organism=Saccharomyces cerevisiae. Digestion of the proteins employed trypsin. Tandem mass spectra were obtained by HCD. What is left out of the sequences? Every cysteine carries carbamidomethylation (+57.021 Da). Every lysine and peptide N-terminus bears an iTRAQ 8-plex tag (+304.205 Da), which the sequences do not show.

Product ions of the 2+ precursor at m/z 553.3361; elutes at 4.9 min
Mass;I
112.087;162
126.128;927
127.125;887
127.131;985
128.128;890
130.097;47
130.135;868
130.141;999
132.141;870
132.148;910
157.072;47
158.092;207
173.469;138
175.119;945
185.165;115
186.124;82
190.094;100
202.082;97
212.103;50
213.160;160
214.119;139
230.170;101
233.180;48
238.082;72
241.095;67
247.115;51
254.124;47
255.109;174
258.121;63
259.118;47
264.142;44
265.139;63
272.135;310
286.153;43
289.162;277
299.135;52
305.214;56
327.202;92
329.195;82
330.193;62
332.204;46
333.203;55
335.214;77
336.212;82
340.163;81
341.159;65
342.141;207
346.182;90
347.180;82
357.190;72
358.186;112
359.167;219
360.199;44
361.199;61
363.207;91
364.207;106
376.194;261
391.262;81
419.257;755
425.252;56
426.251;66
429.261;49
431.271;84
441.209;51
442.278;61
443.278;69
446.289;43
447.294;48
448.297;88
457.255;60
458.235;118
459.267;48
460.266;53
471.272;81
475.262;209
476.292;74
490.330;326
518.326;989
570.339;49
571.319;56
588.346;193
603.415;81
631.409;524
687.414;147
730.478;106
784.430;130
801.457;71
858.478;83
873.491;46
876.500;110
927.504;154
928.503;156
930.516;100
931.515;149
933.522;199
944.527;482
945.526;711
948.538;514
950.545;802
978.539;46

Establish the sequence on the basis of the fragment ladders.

Precursor: m/z 553.3361; charge: 2+; neutral mass: 1104.658 Da.

From a start of water plus a proton (19.018), the y ions read from the C-terminal end:
y1 175.119: +156.101 = R
y2 289.162: +114.043 = N
y3 376.194: +87.032 = S
y4 475.262: +99.068 = V
y5 588.346: +113.084 = L/I
y6 687.414: +99.068 = V
Taking the last y ion from MH+ leaves 418.25 = N with the terminal +304.21

b series (read from the N-terminus; start 1.007, a proton):
b1 419.257: +418.250 = N with the terminal +304.21
b2 518.326: +99.069 = V
b3 631.409: +113.083 = L/I
b4 730.478: +99.069 = V
From the last b ion to the whole peptide (MH+ - H2O): 357.18 = a stretch that the mass alone does not identify

The assignment is NVIVSNR, and calculation gives its mass as 1104.656 Da. Caveat: nothing in these steps tells L from I.

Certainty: near certain
Annotated peaks: 175.119 -> y1 | 289.162 -> y2 | 376.194 -> y3 | 475.262 -> y4 | 588.346 -> y5 | 687.414 -> y6 | 419.257 -> b1 | 518.326 -> b2 | 631.409 -> b3 | 730.478 -> b4 | 158.092 -> y1-NH3 | 272.135 -> y2-NH3 | 358.186 -> y3-H2O | 359.167 -> y3-NH3 | 457.255 -> y4-H2O | 458.235 -> y4-NH3 | 570.339 -> y5-H2O | 571.319 -> y5-NH3 | 391.262 -> a1 | 490.330 -> a2 | 603.415 -> a3 | 112.087 -> immonium R-NH3 | 305.214 -> cleaved tag